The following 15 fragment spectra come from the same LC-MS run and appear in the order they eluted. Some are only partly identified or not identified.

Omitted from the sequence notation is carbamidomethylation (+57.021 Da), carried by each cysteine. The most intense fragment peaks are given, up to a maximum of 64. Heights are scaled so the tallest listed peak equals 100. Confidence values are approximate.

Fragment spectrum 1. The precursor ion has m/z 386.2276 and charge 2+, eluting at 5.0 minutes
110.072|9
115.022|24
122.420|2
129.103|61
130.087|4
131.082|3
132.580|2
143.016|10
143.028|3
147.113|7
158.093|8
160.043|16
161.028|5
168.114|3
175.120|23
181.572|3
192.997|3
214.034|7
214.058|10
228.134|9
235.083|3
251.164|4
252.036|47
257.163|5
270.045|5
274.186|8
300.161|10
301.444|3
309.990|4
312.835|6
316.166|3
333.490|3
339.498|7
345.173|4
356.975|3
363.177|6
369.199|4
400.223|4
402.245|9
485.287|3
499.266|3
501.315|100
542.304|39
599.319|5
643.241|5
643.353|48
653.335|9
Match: KTGPNVR
Conf.: 90%
Also possible: none close
Elemental formula: C32H58N12O10
Calculated monoisotopic mass: 770.4399 Da
Bond coverage: 5 of 6
Measured neutral mass: 770.441 Da
Labelled peaks:
110.072|9 unassigned
115.022|24 unassigned
122.420|2 unassigned
129.103|61 unassigned
130.087|4 unassigned
131.082|3 unassigned
132.580|2 unassigned
143.016|10 unassigned
143.028|3 unassigned
147.113|7 unassigned
158.093|8 y1-NH3
160.043|16 unassigned
161.028|5 unassigned
168.114|3 unassigned
175.120|23 y1
181.572|3 unassigned
192.997|3 unassigned
214.034|7 unassigned
214.058|10 unassigned
228.134|9 unassigned
235.083|3 unassigned
251.164|4 unassigned
252.036|47 unassigned
257.163|5 y2-NH3
270.045|5 unassigned
274.186|8 y2
300.161|10 unassigned
301.444|3 unassigned
309.990|4 unassigned
312.835|6 unassigned
316.166|3 unassigned
333.490|3 unassigned
339.498|7 unassigned
345.173|4 unassigned
356.975|3 unassigned
363.177|6 unassigned
369.199|4 unassigned
400.223|4 unassigned
402.245|9 unassigned
485.287|3 y4
499.266|3 unassigned
501.315|100 unassigned
542.304|39 y5
599.319|5 unassigned
643.241|5 unassigned
643.353|48 y6
653.335|9 unassigned

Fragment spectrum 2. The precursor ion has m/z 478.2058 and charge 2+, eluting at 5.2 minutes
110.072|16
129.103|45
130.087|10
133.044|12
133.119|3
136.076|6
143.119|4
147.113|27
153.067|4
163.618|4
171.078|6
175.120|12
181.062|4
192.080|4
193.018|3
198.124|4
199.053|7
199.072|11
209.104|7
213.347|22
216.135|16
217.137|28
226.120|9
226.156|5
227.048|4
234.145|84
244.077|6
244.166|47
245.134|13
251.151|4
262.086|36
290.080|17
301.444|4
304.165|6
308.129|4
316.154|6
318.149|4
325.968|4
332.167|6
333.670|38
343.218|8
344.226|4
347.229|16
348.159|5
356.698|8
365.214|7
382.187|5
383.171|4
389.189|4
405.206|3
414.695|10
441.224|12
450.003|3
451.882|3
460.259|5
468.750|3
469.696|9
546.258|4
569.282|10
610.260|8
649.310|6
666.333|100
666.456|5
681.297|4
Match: CEPQHER
Conf.: 85%
Also possible: anything else (prob. 15%)
Elemental formula: C37H58N14O14S
Calculated monoisotopic mass: 954.3978 Da
Bond coverage: 5 of 6
Measured neutral mass: 954.397 Da
Labelled peaks:
110.072|16 Imm-H
129.103|45 unassigned
130.087|10 unassigned
133.044|12 a1
133.119|3 unassigned
136.076|6 unassigned
143.119|4 unassigned
147.113|27 unassigned
153.067|4 unassigned
163.618|4 unassigned
171.078|6 unassigned
175.120|12 y1
181.062|4 unassigned
192.080|4 unassigned
193.018|3 unassigned
198.124|4 unassigned
199.053|7 unassigned
199.072|11 unassigned
209.104|7 unassigned
213.347|22 unassigned
216.135|16 unassigned
217.137|28 unassigned
226.120|9 unassigned
226.156|5 unassigned
227.048|4 unassigned
234.145|84 unassigned
244.077|6 unassigned
244.166|47 unassigned
245.134|13 unassigned
251.151|4 unassigned
262.086|36 a2
290.080|17 b2
301.444|4 unassigned
304.165|6 y2
308.129|4 unassigned
316.154|6 unassigned
318.149|4 unassigned
325.968|4 unassigned
332.167|6 unassigned
333.670|38 y5++
343.218|8 unassigned
344.226|4 unassigned
347.229|16 unassigned
348.159|5 unassigned
356.698|8 unassigned
365.214|7 unassigned
382.187|5 unassigned
383.171|4 unassigned
389.189|4 y6-H2O++
405.206|3 unassigned
414.695|10 unassigned
441.224|12 y3
450.003|3 unassigned
451.882|3 unassigned
460.259|5 unassigned
468.750|3 unassigned
469.696|9 precursor-NH3++
546.258|4 unassigned
569.282|10 y4
610.260|8 unassigned
649.310|6 y5-NH3
666.333|100 y5
666.456|5 unassigned
681.297|4 unassigned

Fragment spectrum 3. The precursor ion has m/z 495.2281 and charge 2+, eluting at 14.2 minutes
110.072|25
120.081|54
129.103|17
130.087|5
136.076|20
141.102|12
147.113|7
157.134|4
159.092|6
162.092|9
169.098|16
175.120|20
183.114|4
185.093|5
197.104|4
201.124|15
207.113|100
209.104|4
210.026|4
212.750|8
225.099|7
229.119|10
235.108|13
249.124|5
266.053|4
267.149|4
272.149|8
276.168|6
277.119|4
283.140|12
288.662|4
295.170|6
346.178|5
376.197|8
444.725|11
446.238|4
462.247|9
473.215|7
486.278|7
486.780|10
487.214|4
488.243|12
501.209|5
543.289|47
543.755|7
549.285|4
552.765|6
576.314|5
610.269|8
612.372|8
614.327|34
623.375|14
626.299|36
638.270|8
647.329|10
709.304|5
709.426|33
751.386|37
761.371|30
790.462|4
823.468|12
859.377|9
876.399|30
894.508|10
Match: unknown
Measured neutral mass: 988.442 Da

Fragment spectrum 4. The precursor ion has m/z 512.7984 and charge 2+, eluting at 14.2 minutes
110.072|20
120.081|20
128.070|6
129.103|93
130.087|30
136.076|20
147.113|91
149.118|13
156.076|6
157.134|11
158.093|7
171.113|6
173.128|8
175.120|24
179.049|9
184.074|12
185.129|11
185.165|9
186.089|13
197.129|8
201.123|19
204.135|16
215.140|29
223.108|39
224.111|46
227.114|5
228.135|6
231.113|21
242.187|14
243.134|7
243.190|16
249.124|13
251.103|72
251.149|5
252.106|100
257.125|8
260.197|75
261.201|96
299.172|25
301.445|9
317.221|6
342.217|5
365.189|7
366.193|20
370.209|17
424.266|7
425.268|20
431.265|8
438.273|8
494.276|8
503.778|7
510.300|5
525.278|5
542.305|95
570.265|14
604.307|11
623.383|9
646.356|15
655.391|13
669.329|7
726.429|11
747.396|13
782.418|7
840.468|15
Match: LANALPAAQR
Conf.: 90%
Also possible: none close
Elemental formula: C44H77N15O13
Calculated monoisotopic mass: 1023.5825 Da
Bond coverage: 5 of 9
Measured neutral mass: 1023.582 Da
Labelled peaks:
110.072|20 unassigned
120.081|20 unassigned
128.070|6 unassigned
129.103|93 unassigned
130.087|30 unassigned
136.076|20 unassigned
147.113|91 unassigned
149.118|13 unassigned
156.076|6 unassigned
157.134|11 a2
158.093|7 y1-NH3
171.113|6 unassigned
173.128|8 unassigned
175.120|24 y1
179.049|9 unassigned
184.074|12 unassigned
185.129|11 b2
185.165|9 unassigned
186.089|13 unassigned
197.129|8 unassigned
201.123|19 unassigned
204.135|16 unassigned
215.140|29 unassigned
223.108|39 unassigned
224.111|46 unassigned
227.114|5 unassigned
228.135|6 unassigned
231.113|21 unassigned
242.187|14 unassigned
243.134|7 unassigned
243.190|16 unassigned
249.124|13 unassigned
251.103|72 unassigned
251.149|5 unassigned
252.106|100 unassigned
257.125|8 unassigned
260.197|75 unassigned
261.201|96 unassigned
299.172|25 b3
301.445|9 unassigned
317.221|6 unassigned
342.217|5 a4
365.189|7 unassigned
366.193|20 unassigned
370.209|17 b4
424.266|7 unassigned
425.268|20 unassigned
431.265|8 unassigned
438.273|8 unassigned
494.276|8 unassigned
503.778|7 unassigned
510.300|5 unassigned
525.278|5 y5-NH3
542.305|95 y5
570.265|14 unassigned
604.307|11 unassigned
623.383|9 unassigned
646.356|15 unassigned
655.391|13 y6
669.329|7 unassigned
726.429|11 y7
747.396|13 unassigned
782.418|7 unassigned
840.468|15 y8

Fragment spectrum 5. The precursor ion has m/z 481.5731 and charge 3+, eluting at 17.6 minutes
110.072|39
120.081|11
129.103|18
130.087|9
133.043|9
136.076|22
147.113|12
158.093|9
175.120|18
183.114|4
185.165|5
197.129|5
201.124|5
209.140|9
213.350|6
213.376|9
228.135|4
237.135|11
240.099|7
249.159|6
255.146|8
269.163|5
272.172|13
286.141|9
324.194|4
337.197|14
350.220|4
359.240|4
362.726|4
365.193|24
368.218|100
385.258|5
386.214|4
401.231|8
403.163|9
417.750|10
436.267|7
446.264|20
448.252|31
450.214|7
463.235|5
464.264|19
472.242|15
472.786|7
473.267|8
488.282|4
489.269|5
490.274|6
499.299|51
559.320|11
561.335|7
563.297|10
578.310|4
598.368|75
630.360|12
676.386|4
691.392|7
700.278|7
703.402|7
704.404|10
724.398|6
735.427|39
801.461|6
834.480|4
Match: TGHQM[+15.9949]ELAAEIAR
Conf.: 80%
Also possible: anything else (prob. 20%)
Measured neutral mass: 1441.697 Da
Labelled peaks:
110.072|39 Imm-H
120.081|11 unassigned
129.103|18 unassigned
130.087|9 unassigned
133.043|9 unassigned
136.076|22 unassigned
147.113|12 unassigned
158.093|9 y1-NH3
175.120|18 y1
183.114|4 unassigned
185.165|5 unassigned
197.129|5 unassigned
201.124|5 unassigned
209.140|9 unassigned
213.350|6 unassigned
213.376|9 unassigned
228.135|4 unassigned
237.135|11 unassigned
240.099|7 unassigned
249.159|6 unassigned
255.146|8 unassigned
269.163|5 unassigned
272.172|13 unassigned
286.141|9 unassigned
324.194|4 unassigned
337.197|14 unassigned
350.220|4 unassigned
359.240|4 y3
362.726|4 unassigned
365.193|24 unassigned
368.218|100 unassigned
385.258|5 unassigned
386.214|4 unassigned
401.231|8 unassigned
403.163|9 unassigned
417.750|10 unassigned
436.267|7 unassigned
446.264|20 unassigned
448.252|31 unassigned
450.214|7 unassigned
463.235|5 unassigned
464.264|19 unassigned
472.242|15 unassigned
472.786|7 unassigned
473.267|8 unassigned
488.282|4 y4
489.269|5 unassigned
490.274|6 unassigned
499.299|51 unassigned
559.320|11 y5
561.335|7 unassigned
563.297|10 unassigned
578.310|4 unassigned
598.368|75 unassigned
630.360|12 y6
676.386|4 unassigned
691.392|7 unassigned
700.278|7 b6
703.402|7 unassigned
704.404|10 unassigned
724.398|6 unassigned
735.427|39 unassigned
801.461|6 unassigned
834.480|4 unassigned
Apparently also in the isolation window: AGVHVNLPR [z=2] - b3 228.135, y2 272.172, b4 365.193, y3 385.258, b5 464.264, y4 499.299, b6 578.310, y5 598.368, b7 691.392, y6 735.427

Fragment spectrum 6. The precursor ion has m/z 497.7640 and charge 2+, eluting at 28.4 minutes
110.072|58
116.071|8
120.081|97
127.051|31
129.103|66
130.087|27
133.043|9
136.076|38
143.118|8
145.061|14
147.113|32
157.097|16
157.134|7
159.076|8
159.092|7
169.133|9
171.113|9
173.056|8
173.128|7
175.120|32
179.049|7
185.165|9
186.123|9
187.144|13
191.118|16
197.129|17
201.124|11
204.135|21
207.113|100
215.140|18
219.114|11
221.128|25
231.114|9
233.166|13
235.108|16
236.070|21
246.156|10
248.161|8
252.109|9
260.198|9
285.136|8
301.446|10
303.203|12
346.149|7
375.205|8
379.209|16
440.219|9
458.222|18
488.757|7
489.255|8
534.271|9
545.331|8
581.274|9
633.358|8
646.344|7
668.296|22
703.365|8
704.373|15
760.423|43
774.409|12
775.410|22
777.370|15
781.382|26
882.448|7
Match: SFSQELVGK
Conf.: 75%
Also possible: anything else (prob. 25%)
Measured neutral mass: 993.513 Da
Labelled peaks:
110.072|58 unassigned
116.071|8 unassigned
120.081|97 Imm-F
127.051|31 unassigned
129.103|66 y1-H2O
130.087|27 y1-NH3
133.043|9 unassigned
136.076|38 unassigned
143.118|8 unassigned
145.061|14 unassigned
147.113|32 y1
157.097|16 unassigned
157.134|7 unassigned
159.076|8 unassigned
159.092|7 unassigned
169.133|9 unassigned
171.113|9 unassigned
173.056|8 unassigned
173.128|7 unassigned
175.120|32 unassigned
179.049|7 unassigned
185.165|9 unassigned
186.123|9 y2-H2O
187.144|13 unassigned
191.118|16 unassigned
197.129|17 unassigned
201.124|11 unassigned
204.135|21 y2
207.113|100 a2
215.140|18 unassigned
219.114|11 unassigned
221.128|25 unassigned
231.114|9 unassigned
233.166|13 unassigned
235.108|16 b2
236.070|21 unassigned
246.156|10 unassigned
248.161|8 unassigned
252.109|9 unassigned
260.198|9 unassigned
285.136|8 unassigned
301.446|10 unassigned
303.203|12 y3
346.149|7 unassigned
375.205|8 unassigned
379.209|16 unassigned
440.219|9 unassigned
458.222|18 internal SQEL
488.757|7 precursor-H2O++
489.255|8 precursor-NH3++
534.271|9 unassigned
545.331|8 y5
581.274|9 unassigned
633.358|8 unassigned
646.344|7 unassigned
668.296|22 unassigned
703.365|8 unassigned
704.373|15 unassigned
760.423|43 y7
774.409|12 unassigned
775.410|22 unassigned
777.370|15 unassigned
781.382|26 unassigned
882.448|7 unassigned

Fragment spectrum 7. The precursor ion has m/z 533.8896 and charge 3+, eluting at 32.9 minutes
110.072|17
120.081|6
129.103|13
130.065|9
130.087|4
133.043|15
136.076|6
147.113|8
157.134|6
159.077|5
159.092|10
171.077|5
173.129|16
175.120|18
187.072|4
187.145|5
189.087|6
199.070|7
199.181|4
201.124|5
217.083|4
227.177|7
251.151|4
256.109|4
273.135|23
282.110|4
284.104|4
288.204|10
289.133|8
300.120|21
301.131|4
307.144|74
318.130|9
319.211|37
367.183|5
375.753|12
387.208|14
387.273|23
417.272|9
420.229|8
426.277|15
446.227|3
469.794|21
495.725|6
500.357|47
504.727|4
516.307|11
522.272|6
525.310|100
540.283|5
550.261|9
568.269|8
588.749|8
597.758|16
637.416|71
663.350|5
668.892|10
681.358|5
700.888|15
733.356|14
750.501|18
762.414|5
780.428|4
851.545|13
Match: none found
Measured neutral mass: 1598.647 Da

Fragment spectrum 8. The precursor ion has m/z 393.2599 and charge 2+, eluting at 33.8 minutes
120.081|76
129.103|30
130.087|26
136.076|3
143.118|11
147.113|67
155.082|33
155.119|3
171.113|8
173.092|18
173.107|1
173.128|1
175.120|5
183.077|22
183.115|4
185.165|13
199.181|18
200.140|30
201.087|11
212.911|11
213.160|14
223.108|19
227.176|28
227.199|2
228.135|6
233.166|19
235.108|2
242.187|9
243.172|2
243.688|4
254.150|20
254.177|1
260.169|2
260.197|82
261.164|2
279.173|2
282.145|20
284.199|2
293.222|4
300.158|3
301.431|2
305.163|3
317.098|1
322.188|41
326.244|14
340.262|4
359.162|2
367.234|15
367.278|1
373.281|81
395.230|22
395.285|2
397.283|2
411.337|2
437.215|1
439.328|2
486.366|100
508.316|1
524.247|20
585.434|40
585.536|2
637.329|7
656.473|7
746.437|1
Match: EAVLLLK
Conf.: 90%
Also possible: none close
Elemental formula: C37H68N8O10
Calculated monoisotopic mass: 784.5058 Da
Bond coverage: 6 of 6
Measured neutral mass: 784.505 Da
Labelled peaks:
120.081|76 unassigned
129.103|30 y1-H2O
130.087|26 y1-NH3
136.076|3 unassigned
143.118|11 internal AV-CO
147.113|67 y1
155.082|33 unassigned
155.119|3 unassigned
171.113|8 internal AV
173.092|18 a2
173.107|1 unassigned
173.128|1 unassigned
175.120|5 unassigned
183.077|22 b2-H2O
183.115|4 unassigned
185.165|13 internal VL-CO
199.181|18 internal LL-CO
200.140|30 unassigned
201.087|11 b2
212.911|11 unassigned
213.160|14 internal VL
223.108|19 unassigned
227.176|28 internal LL
227.199|2 unassigned
228.135|6 unassigned
233.166|19 unassigned
235.108|2 unassigned
242.187|9 y2-H2O
243.172|2 y2-NH3
243.688|4 y4++
254.150|20 unassigned
254.177|1 unassigned
260.169|2 unassigned
260.197|82 y2
261.164|2 unassigned
279.173|2 unassigned
282.145|20 b3-H2O
284.199|2 internal AVL
293.222|4 y5++
300.158|3 b3
301.431|2 unassigned
305.163|3 unassigned
317.098|1 unassigned
322.188|41 unassigned
326.244|14 internal VLL
340.262|4 internal LLL
359.162|2 unassigned
367.234|15 unassigned
367.278|1 unassigned
373.281|81 y3
395.230|22 b4-H2O
395.285|2 unassigned
397.283|2 internal AVLL
411.337|2 unassigned
437.215|1 unassigned
439.328|2 internal VLLL
486.366|100 y4
508.316|1 b5-H2O
524.247|20 unassigned
585.434|40 y5
585.536|2 unassigned
637.329|7 unassigned
656.473|7 y6
746.437|1 unassigned

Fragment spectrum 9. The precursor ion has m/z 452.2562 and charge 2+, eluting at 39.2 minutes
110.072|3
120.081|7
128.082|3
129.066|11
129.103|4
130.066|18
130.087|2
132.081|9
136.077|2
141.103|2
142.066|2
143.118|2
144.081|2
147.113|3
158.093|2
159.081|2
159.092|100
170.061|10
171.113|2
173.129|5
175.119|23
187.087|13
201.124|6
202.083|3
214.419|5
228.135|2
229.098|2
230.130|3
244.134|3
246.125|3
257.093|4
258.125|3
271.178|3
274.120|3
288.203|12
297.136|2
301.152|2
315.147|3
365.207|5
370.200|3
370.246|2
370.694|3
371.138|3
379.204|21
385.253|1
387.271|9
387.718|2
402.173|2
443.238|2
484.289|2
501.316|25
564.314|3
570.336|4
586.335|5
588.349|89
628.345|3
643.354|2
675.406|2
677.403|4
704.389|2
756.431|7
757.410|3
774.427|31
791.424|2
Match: FGINSPLR
Conf.: 75%
Also possible: anything else (prob. 25%)
Measured neutral mass: 902.498 Da
Labelled peaks:
110.072|3 unassigned
120.081|7 Imm-F
128.082|3 unassigned
129.066|11 unassigned
129.103|4 unassigned
130.066|18 unassigned
130.087|2 unassigned
132.081|9 unassigned
136.077|2 unassigned
141.103|2 unassigned
142.066|2 unassigned
143.118|2 unassigned
144.081|2 unassigned
147.113|3 unassigned
158.093|2 y1-NH3
159.081|2 unassigned
159.092|100 unassigned
170.061|10 unassigned
171.113|2 unassigned
173.129|5 unassigned
175.119|23 y1
187.087|13 b2-H2O
201.124|6 unassigned
202.083|3 unassigned
214.419|5 unassigned
228.135|2 y4-NH3++
229.098|2 unassigned
230.130|3 unassigned
244.134|3 unassigned
246.125|3 unassigned
257.093|4 unassigned
258.125|3 unassigned
271.178|3 y2-NH3
274.120|3 unassigned
288.203|12 y2
297.136|2 unassigned
301.152|2 unassigned
315.147|3 unassigned
365.207|5 unassigned
370.200|3 unassigned
370.246|2 unassigned
370.694|3 unassigned
371.138|3 unassigned
379.204|21 unassigned
385.253|1 y3
387.271|9 unassigned
387.718|2 unassigned
402.173|2 unassigned
443.238|2 unassigned
484.289|2 unassigned
501.316|25 unassigned
564.314|3 unassigned
570.336|4 unassigned
586.335|5 y5
588.349|89 unassigned
628.345|3 unassigned
643.354|2 unassigned
675.406|2 unassigned
677.403|4 unassigned
704.389|2 unassigned
756.431|7 y7
757.410|3 unassigned
774.427|31 unassigned
791.424|2 unassigned
Apparently also in the isolation window: GAWSNVLR [z=2] - b2 129.066, b3 315.147, y3 387.271, y4 501.316, y5 588.349, y6 774.427

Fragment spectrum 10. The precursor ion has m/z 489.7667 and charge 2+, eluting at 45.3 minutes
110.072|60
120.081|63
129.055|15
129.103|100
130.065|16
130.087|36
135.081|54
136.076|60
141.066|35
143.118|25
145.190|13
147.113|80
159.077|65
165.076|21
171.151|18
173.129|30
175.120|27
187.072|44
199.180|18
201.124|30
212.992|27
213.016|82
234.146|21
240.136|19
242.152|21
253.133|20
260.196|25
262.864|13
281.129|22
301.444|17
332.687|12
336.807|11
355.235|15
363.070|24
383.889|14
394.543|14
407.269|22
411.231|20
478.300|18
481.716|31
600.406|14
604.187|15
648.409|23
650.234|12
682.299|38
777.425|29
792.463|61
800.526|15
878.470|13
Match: GEGSGLAFLK
Conf.: 95%
Also possible: none close
Elemental formula: C44H71N11O14
Calculated monoisotopic mass: 977.5182 Da
Bond coverage: 6 of 9
Measured neutral mass: 977.519 Da
Labelled peaks:
110.072|60 unassigned
120.081|63 Imm-F
129.055|15 unassigned
129.103|100 y1-H2O
130.065|16 unassigned
130.087|36 y1-NH3
135.081|54 unassigned
136.076|60 unassigned
141.066|35 unassigned
143.118|25 unassigned
145.190|13 unassigned
147.113|80 y1
159.077|65 a2
165.076|21 unassigned
171.151|18 unassigned
173.129|30 unassigned
175.120|27 unassigned
187.072|44 b2
199.180|18 unassigned
201.124|30 unassigned
212.992|27 unassigned
213.016|82 unassigned
234.146|21 unassigned
240.136|19 unassigned
242.152|21 internal GLA
253.133|20 unassigned
260.196|25 y2
262.864|13 unassigned
281.129|22 unassigned
301.444|17 unassigned
332.687|12 unassigned
336.807|11 unassigned
355.235|15 unassigned
363.070|24 unassigned
383.889|14 unassigned
394.543|14 unassigned
407.269|22 y3
411.231|20 unassigned
478.300|18 y4
481.716|31 unassigned
600.406|14 unassigned
604.187|15 unassigned
648.409|23 y6
650.234|12 unassigned
682.299|38 unassigned
777.425|29 unassigned
792.463|61 y8
800.526|15 unassigned
878.470|13 unassigned

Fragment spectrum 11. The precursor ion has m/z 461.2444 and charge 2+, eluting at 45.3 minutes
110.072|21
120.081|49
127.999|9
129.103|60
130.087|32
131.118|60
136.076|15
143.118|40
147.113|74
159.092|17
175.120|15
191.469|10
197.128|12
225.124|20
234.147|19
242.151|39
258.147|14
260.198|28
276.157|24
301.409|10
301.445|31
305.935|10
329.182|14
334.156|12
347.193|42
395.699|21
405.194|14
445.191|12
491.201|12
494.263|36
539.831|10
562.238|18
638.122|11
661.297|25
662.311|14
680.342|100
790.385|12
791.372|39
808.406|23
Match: LQWFAEK
Conf.: 99%
Also possible: none close
Elemental formula: C45H64N10O11
Calculated monoisotopic mass: 920.4756 Da
Bond coverage: 6 of 6
Measured neutral mass: 920.474 Da
Labelled peaks:
110.072|21 unassigned
120.081|49 Imm-F
127.999|9 unassigned
129.103|60 y1-H2O
130.087|32 y1-NH3
131.118|60 unassigned
136.076|15 unassigned
143.118|40 unassigned
147.113|74 y1
159.092|17 Imm-W
175.120|15 unassigned
191.469|10 unassigned
197.128|12 unassigned
225.124|20 b2-NH3
234.147|19 unassigned
242.151|39 b2
258.147|14 y2-H2O
260.198|28 unassigned
276.157|24 y2
301.409|10 unassigned
301.445|31 unassigned
305.935|10 unassigned
329.182|14 y3-H2O
334.156|12 internal WF
347.193|42 y3
395.699|21 y6-H2O++
405.194|14 internal WFA
445.191|12 unassigned
491.201|12 unassigned
494.263|36 y4
539.831|10 unassigned
562.238|18 unassigned
638.122|11 unassigned
661.297|25 unassigned
662.311|14 unassigned
680.342|100 y5
790.385|12 y6-H2O
791.372|39 y6-NH3
808.406|23 y6

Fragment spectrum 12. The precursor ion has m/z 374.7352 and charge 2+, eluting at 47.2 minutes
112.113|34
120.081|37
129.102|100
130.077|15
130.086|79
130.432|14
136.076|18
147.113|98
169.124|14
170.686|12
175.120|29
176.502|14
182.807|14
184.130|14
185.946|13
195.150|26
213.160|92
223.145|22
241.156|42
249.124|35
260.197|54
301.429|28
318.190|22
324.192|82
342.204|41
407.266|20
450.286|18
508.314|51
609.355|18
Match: unassigned
Measured neutral mass: 747.456 Da

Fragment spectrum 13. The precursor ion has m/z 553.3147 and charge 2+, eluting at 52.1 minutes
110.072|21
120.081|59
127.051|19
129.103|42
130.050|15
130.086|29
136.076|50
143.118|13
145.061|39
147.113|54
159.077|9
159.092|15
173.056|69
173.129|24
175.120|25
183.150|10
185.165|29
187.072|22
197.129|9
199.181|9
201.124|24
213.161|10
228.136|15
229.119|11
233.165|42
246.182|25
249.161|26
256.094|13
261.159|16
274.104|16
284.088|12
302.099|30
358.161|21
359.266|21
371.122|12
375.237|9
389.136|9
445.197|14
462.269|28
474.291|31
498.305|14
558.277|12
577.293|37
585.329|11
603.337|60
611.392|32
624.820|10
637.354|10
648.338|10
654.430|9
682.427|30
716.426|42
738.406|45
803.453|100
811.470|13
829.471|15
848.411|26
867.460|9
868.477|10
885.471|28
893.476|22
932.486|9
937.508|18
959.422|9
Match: LYNLEINVK
Conf.: 50%
Also possible: anything else (prob. 50%)
Measured neutral mass: 1104.615 Da
Labelled peaks:
110.072|21 unassigned
120.081|59 unassigned
127.051|19 unassigned
129.103|42 y1-H2O
130.050|15 unassigned
130.086|29 y1-NH3
136.076|50 Imm-Y
143.118|13 unassigned
145.061|39 unassigned
147.113|54 y1
159.077|9 unassigned
159.092|15 unassigned
173.056|69 unassigned
173.129|24 unassigned
175.120|25 unassigned
183.150|10 unassigned
185.165|29 unassigned
187.072|22 unassigned
197.129|9 unassigned
199.181|9 unassigned
201.124|24 unassigned
213.161|10 unassigned
228.136|15 unassigned
229.119|11 unassigned
233.165|42 unassigned
246.182|25 y2
249.161|26 a2
256.094|13 unassigned
261.159|16 unassigned
274.104|16 unassigned
284.088|12 unassigned
302.099|30 unassigned
358.161|21 unassigned
359.266|21 unassigned
371.122|12 unassigned
375.237|9 unassigned
389.136|9 unassigned
445.197|14 unassigned
462.269|28 unassigned
474.291|31 unassigned
498.305|14 unassigned
558.277|12 unassigned
577.293|37 unassigned
585.329|11 y5-NH3
603.337|60 unassigned
611.392|32 unassigned
624.820|10 unassigned
637.354|10 unassigned
648.338|10 unassigned
654.430|9 unassigned
682.427|30 unassigned
716.426|42 unassigned
738.406|45 unassigned
803.453|100 unassigned
811.470|13 y7-H2O
829.471|15 y7
848.411|26 unassigned
867.460|9 unassigned
868.477|10 unassigned
885.471|28 unassigned
893.476|22 unassigned
932.486|9 unassigned
937.508|18 unassigned
959.422|9 unassigned
Apparently also in the isolation window: DGESLEDLVK [z=2] - b2 173.056, b3 302.099, y3 359.266, y4 474.291, y5 603.337, y7 803.453

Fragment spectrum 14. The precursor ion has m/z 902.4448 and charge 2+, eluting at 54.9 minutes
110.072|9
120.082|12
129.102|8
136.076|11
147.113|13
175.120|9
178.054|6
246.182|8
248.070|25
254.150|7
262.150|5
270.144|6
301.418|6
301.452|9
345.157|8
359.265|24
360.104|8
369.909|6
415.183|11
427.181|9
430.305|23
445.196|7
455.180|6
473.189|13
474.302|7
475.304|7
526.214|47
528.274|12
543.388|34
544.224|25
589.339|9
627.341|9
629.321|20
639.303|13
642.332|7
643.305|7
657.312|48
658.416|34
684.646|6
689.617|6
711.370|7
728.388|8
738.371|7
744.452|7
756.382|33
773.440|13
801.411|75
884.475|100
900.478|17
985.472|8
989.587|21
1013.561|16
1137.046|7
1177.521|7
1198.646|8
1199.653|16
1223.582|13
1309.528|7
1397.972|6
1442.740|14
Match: unidentified
Measured neutral mass: 1802.875 Da
Several fragments fit a peptide of similar m/z: SCIDQGQLVPDDVISR [z=2] - y1 175.120, b2 248.070, y2 262.150, y4 474.302, y7 801.411, y8 900.478, y9 1013.561, y11 1198.646

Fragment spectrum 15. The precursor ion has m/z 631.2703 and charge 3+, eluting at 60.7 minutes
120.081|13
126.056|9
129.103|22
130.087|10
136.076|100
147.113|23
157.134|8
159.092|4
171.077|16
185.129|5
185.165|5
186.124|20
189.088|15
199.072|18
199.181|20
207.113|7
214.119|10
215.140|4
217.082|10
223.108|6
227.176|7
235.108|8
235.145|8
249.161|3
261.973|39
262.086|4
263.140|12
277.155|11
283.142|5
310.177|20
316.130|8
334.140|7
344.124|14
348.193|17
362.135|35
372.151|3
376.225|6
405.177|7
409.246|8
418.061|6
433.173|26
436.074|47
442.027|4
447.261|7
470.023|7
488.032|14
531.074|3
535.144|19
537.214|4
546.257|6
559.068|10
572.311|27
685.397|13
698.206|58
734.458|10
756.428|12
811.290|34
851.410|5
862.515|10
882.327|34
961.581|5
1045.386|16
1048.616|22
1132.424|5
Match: not identified
Measured neutral mass: 1890.789 Da

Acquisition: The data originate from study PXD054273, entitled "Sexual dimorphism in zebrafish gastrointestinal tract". The sample was sourced from Danio rerio. Conditions of this sample: material: gastrointestinal tract. Protease for the digest: trypsin. Fragmentation was carried out by HCD, with Q Exactive HF as the instrument.